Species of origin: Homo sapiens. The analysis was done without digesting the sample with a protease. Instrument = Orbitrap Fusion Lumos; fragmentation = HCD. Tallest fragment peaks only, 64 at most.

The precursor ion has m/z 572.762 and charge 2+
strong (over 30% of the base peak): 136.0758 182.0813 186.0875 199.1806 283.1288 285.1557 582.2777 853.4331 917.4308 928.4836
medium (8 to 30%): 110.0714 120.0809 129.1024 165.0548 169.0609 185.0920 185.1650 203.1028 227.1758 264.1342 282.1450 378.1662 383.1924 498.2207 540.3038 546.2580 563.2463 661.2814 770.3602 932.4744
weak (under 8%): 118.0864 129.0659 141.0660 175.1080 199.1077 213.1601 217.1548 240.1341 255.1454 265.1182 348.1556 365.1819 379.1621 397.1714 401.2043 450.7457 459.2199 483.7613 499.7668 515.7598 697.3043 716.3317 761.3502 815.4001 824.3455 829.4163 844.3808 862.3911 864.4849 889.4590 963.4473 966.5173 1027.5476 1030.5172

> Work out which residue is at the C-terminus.
Y, tyrosine.

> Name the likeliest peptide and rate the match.
GQVYDPTTTY - confident

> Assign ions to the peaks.
y1 182.0813
y2 283.1288
y5 582.2777
y6 697.3043
b2 186.0875
b3 285.1557
b5 563.2463
b7 761.3502
b8 862.3911
b9 963.4473
y2-H2O 265.1182
b2-NH3 169.0609
b8-H2O 844.3808
int VYD 378.1662
int PTTT 401.2043
Y immonium 136.0758

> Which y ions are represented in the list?
y1, y2, y5 and y6.

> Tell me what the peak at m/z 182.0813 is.
The peak at m/z 182.0813 is y1: the last residue (Y), charge 1+.